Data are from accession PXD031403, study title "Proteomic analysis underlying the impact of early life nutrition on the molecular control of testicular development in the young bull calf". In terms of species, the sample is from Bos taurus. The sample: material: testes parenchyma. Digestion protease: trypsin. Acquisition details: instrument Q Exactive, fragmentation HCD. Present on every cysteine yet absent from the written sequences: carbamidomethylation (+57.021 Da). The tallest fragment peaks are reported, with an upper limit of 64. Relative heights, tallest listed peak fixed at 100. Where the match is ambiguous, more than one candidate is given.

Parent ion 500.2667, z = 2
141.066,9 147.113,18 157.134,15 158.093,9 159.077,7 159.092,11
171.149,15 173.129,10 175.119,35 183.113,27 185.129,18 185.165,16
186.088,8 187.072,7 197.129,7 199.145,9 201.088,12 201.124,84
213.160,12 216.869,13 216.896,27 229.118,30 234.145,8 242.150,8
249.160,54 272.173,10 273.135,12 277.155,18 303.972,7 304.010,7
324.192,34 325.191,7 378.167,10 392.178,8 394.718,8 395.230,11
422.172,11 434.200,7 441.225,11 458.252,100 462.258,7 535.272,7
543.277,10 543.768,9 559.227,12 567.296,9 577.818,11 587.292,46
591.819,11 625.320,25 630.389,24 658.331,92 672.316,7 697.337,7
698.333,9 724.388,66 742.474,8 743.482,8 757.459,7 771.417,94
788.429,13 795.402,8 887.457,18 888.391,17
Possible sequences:
  EVLAEPWR [firm, 99%]
Mods: none
Elemental formula: C46H70N12O13
Calculated mass: 998.5185 Da
Explained intensity: 50%
Protein match: Carnitine O-palmitoyltransferase 1, muscle isoform (CPT1A, A0A3Q1M507)
Position in protein: 676-683
Precursor neutral mass: 998.519 Da
Residues whose order the peaks leave open: E1-V2, P6-W7
Peak identities: 175.12 is y1; 458.25 is y3; 587.29 is y4; 658.33 is y5; 771.42 is y6; 229.12 is b2; 158.09 is y1-NH3; 441.23 is y3-NH3; 324.19 is b3-H2O; 395.23 is b4-H2O; 201.12 is a2; 157.13 is internal-LA-CO; 185.13 is internal-LA; 185.17 is internal-VL-CO; 201.09 is internal-AE; 213.16 is internal-VL; 159.09 is imm(W)
Probable co-eluting peptide: LSELHCDK/2 at m/z 501.24, with 147.11 is y1; 422.17 is y3; 559.23 is y4; 672.32 is y5; 888.39 is y7